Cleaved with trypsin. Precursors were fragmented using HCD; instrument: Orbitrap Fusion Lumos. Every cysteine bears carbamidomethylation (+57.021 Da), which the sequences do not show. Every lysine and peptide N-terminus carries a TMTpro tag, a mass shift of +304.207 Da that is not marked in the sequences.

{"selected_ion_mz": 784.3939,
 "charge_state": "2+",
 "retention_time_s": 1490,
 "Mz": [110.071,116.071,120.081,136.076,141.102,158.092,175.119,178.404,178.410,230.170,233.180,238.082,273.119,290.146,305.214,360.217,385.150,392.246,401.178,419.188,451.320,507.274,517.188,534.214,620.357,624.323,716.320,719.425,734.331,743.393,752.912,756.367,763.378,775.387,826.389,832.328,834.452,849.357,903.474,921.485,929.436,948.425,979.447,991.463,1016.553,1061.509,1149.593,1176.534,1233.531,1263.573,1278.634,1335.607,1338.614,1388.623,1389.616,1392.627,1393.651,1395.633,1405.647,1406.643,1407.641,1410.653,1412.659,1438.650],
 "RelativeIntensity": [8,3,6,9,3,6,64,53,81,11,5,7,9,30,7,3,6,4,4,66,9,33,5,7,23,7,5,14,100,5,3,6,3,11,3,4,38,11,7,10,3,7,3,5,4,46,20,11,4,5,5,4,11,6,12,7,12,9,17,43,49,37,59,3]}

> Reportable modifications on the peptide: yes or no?
No, nothing to report.

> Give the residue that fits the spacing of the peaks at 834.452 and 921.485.
The gap is 87.033, which matches serine (S), residue mass 87.032.

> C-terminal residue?
Arginine, R.

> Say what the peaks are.
175.119 (y1); 290.146 (y2); 419.188 (y3); 534.214 (y4); 734.331 (y6); 849.357 (y7); 948.425 (y8); 1061.509 (y9); 1176.534 (y10); 392.246 (b1); 507.274 (b2); 620.357 (b3); 719.425 (b4); 834.452 (b5); 921.485 (b6); 1149.593 (b8); 1278.634 (b9); 1393.651 (b10); 158.092 (y1-NH3); 273.119 (y2-NH3); 401.178 (y3-H2O); 517.188 (y4-NH3); 716.320 (y6-H2O); 832.328 (y7-NH3); 903.474 (b6-H2O); 1016.553 (b7-H2O); 775.387 (precursor-H2O++); 305.214 (intact tag)

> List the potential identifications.
SDIVDSLDEDR (near certain, 99%)

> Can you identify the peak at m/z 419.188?
Identity of m/z 419.188: y3 - the last 3 residues (EDR), charge 1+.

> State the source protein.
MICAL-like protein 2 (MICALL2, Q8IY33), residues 852 to 862.

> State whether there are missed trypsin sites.
None.